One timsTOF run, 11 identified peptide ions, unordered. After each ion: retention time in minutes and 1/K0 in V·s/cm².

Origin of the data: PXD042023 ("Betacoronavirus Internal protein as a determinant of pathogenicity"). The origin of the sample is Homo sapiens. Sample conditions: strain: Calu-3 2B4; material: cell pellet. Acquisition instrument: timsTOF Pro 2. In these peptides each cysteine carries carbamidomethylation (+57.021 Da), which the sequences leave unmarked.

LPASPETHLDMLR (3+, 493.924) RT 32.7 min; 1/K0 = 0.854
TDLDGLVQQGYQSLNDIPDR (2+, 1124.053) RT 47.9 min; 1/K0 = 1.255
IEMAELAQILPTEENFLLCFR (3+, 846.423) RT 58.1 min; 1/K0 = 0.987
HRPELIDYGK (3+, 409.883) RT 15.7 min; 1/K0 = 0.780
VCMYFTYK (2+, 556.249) RT 32.9 min; 1/K0 = 0.884
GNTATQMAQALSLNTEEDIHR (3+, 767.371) RT 38.1 min; 1/K0 = 1.023
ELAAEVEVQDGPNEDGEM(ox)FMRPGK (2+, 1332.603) RT 36.3 min; 1/K0 = 1.404
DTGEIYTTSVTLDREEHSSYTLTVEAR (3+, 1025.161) RT 38.6 min; 1/K0 = 1.110
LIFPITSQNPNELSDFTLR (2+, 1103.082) RT 51.0 min; 1/K0 = 1.233
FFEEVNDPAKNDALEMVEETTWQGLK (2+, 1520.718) RT 50.1 min; 1/K0 = 1.465
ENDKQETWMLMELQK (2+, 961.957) RT 39.8 min; 1/K0 = 1.151